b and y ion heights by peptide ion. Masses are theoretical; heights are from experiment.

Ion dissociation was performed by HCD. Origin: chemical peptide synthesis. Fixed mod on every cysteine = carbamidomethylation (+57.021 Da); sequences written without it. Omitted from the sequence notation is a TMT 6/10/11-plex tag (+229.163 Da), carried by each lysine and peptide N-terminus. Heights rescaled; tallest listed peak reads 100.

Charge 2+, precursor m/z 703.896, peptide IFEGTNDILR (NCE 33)
(175.119 83) y1;(288.203 5) y2;(343.254 65) b1;(401.287 93) y3;(490.323 16) b2;(619.365 35) b3;(676.387 15) b4;(777.434 4) b5;(788.426 30) y7;(891.477 4) b6;
(917.469 19) y8;(1006.504 100) b7;(1064.537 63) y9;(1119.588 26) b8;(1232.672 21) b9

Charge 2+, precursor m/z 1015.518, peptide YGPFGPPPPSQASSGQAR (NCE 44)
(175.119 49) y1;(246.156 7) y2;(374.215 5) y3;(393.234 74) b1;(431.236 8) y4;(450.255 100) b2;(518.268 12) y5;(543.270 6) y11^2;(547.308 12) b3;(605.300 11) y6;
(676.337 14) y7;(694.376 36) b4;(751.398 87) b5;(804.396 7) y8;(848.450 6) b6;(891.428 9) y9;(988.481 20) y10;(1085.533 26) y11;(1182.586 27) y12;(1279.639 11) y13;
(1336.660 7) y14;(1637.803 4) y17

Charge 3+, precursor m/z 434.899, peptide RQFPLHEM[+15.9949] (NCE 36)
(166.053 18) y1;(193.639 7) b1^2;(257.669 6) b2^2;(295.096 2) y2;(331.203 19) b3^2;(379.729 56) b4^2;(386.271 9) b1;(432.155 5) y3;(436.271 100) b5^2;(504.801 28) b6^2;
(514.330 3) b2;(545.239 2) y4;(569.322 2) b7^2;(642.292 3) y5;(661.398 8) b3;(758.451 8) b4;(871.535 40) b5

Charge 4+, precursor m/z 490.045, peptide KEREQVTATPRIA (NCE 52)
(203.139 13) y2;(228.650 4) y4^2;(291.529 23) b3^3;(294.218 29) b1^2;(334.543 19) b4^3;(358.739 52) b2^2;(359.240 34) y3;(377.229 34) b5^3;(410.252 18) b6^3;(436.790 12) b3^2;
(443.935 21) b7^3;(456.293 100) y4;(467.614 6) b8^3;(501.311 93) b4^2;(557.341 58) y5;(565.340 37) b5^2;(587.428 6) b1;(614.874 10) b6^2;(628.378 35) y6;(665.398 21) b7^2;
(700.917 5) b8^2;(729.425 41) y7;(828.494 12) y8;(956.552 7) y9;(1085.595 3) y10

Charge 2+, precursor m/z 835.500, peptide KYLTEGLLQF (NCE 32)
(166.086 2) y1;(294.145 8) y2;(407.229 2) y3;(547.337 15) b5^2;(575.847 52) b6^2;(587.428 5) b1;(632.389 100) b7^2;(688.931 77) b8^2;(750.491 3) b2;(752.961 54) b9^2;
(863.576 5) b3;(964.623 3) b4;(1093.666 5) b5;(1150.687 9) b6;(1263.771 18) b7;(1376.855 15) b8

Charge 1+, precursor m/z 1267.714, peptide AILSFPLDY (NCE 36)
(182.081 1) y1;(297.108 2) y2;(301.207 71) b1;(414.291 90) b2;(507.245 7) y4;(527.375 81) b3;(614.407 100) b4;(654.313 2) y5;(761.476 15) b5;(858.529 1) b6;
(971.613 1) b7;(1086.640 3) b8

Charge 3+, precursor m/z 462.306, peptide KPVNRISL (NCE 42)
(132.102 24) y1;(219.134 25) y2;(294.218 97) b1^2;(332.218 4) y3;(342.744 12) b2^2;(392.278 65) b3^2;(449.300 76) b4^2;(488.319 7) y4;(527.350 11) b5^2;(587.428 19) b1;
(602.362 16) y5;(701.430 12) y6;(798.483 100) y7

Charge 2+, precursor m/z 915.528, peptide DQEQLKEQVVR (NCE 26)
(175.119 15) y1;(274.187 3) y2;(345.197 13) b1;(373.256 3) y3;(473.256 5) b2;(501.314 13) y4;(602.298 8) b3;(614.882 5) y8^2;(630.357 4) y5;(730.357 4) b4;
(743.433 100) y10^2;(828.472 8) b10^2;(1100.699 3) y7;(1200.699 4) b6;(1228.757 8) y8;(1329.741 11) b7;(1357.800 5) y9;(1485.859 7) y10;(1655.937 10) b10

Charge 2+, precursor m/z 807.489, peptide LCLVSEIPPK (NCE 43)
(343.254 36) b1;(376.276 90) y1;(473.328 56) y2;(503.285 66) b2;(570.381 100) y3;(616.369 54) b3;(683.465 6) y4;(715.437 39) b4;(802.469 30) b5;(899.540 5) y6;
(931.512 53) b6;(1044.596 11) b7

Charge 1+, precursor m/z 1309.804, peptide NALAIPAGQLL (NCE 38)
(245.186 1) y2;(344.213 15) b1;(415.250 37) b2;(528.334 68) b3;(598.356 6) y6;(599.371 100) b4;(712.456 18) b5

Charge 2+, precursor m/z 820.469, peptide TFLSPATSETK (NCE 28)
(331.218 47) b1;(376.276 23) y1;(477.323 36) y2;(478.286 47) b2;(481.771 4) y7^2;(591.370 79) b3;(606.366 8) y3;(678.402 100) b4;(693.398 15) y4;(794.446 19) y5;
(846.492 12) b6;(865.483 6) y6;(947.540 9) b7;(962.536 82) y7;(1034.572 3) b8;(1049.568 44) y8;(1162.652 15) y9;(1163.615 11) b9;(1264.662 3) b10;(1309.720 12) y10

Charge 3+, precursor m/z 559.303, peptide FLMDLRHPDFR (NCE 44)
(175.119 28) y1;(322.187 100) y2;(336.167 2) y5^2;(377.239 17) b1;(437.214 2) y3;(470.759 10) y7^2;(490.323 16) b2;(503.291 4) b6^2;(534.267 12) y4;(621.363 7) b3;
(671.326 7) y5;(677.861 3) b9^2;(736.390 26) b4;(849.474 3) b5

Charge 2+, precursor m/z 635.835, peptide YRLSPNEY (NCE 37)
(182.081 41) y1;(311.124 2) y2;(375.229 27) b4^2;(393.234 16) b1;(423.755 6) b5^2;(425.167 2) y3;(480.777 78) b6^2;(545.298 100) b7^2;(549.335 22) b2;(609.251 8) y5;
(662.419 8) b3;(749.451 22) b4;(846.503 6) b5;(878.437 14) y7;(960.546 33) b6;(1089.589 8) b7